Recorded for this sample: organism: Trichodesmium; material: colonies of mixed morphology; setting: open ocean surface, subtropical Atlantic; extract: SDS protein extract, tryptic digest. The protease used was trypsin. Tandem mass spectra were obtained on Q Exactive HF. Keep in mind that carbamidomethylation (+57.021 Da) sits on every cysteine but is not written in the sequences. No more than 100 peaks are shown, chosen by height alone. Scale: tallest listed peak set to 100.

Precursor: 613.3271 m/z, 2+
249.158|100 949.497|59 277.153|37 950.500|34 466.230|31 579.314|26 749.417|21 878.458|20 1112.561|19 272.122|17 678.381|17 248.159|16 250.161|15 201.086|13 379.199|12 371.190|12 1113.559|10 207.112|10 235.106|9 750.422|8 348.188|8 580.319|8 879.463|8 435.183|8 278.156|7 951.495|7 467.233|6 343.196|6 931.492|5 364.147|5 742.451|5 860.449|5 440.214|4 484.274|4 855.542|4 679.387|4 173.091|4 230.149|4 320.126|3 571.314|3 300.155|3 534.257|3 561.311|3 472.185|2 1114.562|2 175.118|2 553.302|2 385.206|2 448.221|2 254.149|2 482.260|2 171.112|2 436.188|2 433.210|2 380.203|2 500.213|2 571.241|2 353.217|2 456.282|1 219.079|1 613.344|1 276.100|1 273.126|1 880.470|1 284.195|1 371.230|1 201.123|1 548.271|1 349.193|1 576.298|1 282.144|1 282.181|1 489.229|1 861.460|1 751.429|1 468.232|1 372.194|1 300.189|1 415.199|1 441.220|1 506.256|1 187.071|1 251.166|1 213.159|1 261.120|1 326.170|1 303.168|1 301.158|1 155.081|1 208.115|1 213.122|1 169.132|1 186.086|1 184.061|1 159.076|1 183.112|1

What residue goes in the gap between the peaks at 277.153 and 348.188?
The gap comes to 71.035. The residue that fits is alanine (A), residue mass 71.037.

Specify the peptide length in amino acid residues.
11 residues long.

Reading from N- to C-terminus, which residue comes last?
Lysine (K)

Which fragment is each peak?
171.11 is AV internal, 173.09 is AE-CO internal, 183.11 is LS-H2O internal, 201.09 is AE internal, 201.12 is LS internal, 207.11 is YA-CO internal, 208.12 is YA-CO internal+i, 213.16 is VL internal, 219.08 is SM internal, 230.15 is y(2)-H2O, 235.11 is YA internal, 248.16 is y(2), 249.16 is a(2), 250.16 is a(2)+i, 251.17 is a(2)+2i, 272.12 is AEA internal, 273.13 is AEA internal+i, 277.15 is b(2), 278.16 is b(2)+i, 282.14 is EAV-H2O internal, 282.18 is VLS-H2O internal, 284.20 is AVL internal, 300.16 is EAV internal, 300.19 is VLS internal, 301.16 is EAV internal+i, 320.13 is SMT internal, 348.19 is b(3), 349.19 is b(3)+i, 364.15 is YAE internal, 371.19 is AEAV internal, 371.23 is AVLS internal, 372.19 is AEAV internal+i, 379.20 is y(3), 380.20 is y(3)+i, 433.21 is LSMT internal, 435.18 is YAEA internal, 436.19 is YAEA internal+i, 448.22 is y(4)-H2O, 466.23 is y(4), 467.23 is y(4)+i, 468.23 is y(4)+2i, 548.27 is b(5), 579.31 is y(5), 580.32 is y(5)+i, 678.38 is y(6), 679.39 is y(6)+i, 749.42 is y(7), 750.42 is y(7)+i, 751.43 is y(7)+2i, 860.45 is y(8)-H2O, 878.46 is y(8), 879.46 is y(8)+i, 880.47 is y(8)+2i, 931.49 is y(9)-H2O, 949.50 is y(9), 950.50 is y(9)+i, 951.50 is y(9)+2i, 1112.56 is y(10), 1113.56 is y(10)+i, 1114.56 is y(10)+2i

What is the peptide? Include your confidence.
  IYAEAVLSMTK	0.99

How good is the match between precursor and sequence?
Theory gives m/z 613.3285; the error is then -2.3 ppm.

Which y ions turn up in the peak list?
y2, y3, y4, y5, y6, y7, y8, y9 and y10.

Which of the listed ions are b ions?
b2, b3 and b5.

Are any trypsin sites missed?
No missed cleavages.